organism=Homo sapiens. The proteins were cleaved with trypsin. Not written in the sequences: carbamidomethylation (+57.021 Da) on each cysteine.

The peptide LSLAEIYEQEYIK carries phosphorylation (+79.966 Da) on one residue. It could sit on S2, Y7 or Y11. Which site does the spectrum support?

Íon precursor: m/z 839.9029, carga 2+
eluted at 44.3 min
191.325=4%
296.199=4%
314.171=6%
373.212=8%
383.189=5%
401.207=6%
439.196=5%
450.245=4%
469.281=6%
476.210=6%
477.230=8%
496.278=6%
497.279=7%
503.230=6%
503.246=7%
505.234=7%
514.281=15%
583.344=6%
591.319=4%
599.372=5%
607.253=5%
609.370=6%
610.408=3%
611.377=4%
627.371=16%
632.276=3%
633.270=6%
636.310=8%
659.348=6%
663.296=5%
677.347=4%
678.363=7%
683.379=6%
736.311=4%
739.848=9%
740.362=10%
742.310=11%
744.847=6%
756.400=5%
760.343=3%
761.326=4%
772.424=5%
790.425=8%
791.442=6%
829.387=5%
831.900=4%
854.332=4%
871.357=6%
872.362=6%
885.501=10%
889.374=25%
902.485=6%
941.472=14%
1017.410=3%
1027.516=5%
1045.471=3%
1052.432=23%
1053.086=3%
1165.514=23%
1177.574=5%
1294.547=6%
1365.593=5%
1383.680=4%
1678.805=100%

Take y_3 at 503.230, b_7 at 790.425 and y_6 at 889.374: this evidence fits Y11 and not Y7. Take y_6 at 889.374, y_7 at 1052.432 and y_8 at 1165.514: this evidence fits Y11 and not S2. The modification is assigned to Y11: LSLAEIYEQEY[+79.9663]IK.

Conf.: confident, 99%
Annotated peaks: precursor (1678.805), y_6 (889.374), y_7 (1052.432), y_8 (1165.514), b_6 (627.371), b_5 (514.281), y_5-H2O (742.310), y_11(2+) (739.848), b_7 (790.425), int LAE (314.171), b_5-H2O (496.278), y_3 (503.230), b_6-H2O (609.370), y_6-H2O (871.357), y_9 (1294.547), a_6 (599.372), b_7-H2O (772.424), y_10 (1365.593), b_3-H2O (296.199), y_5 (760.343), y_4 (632.276)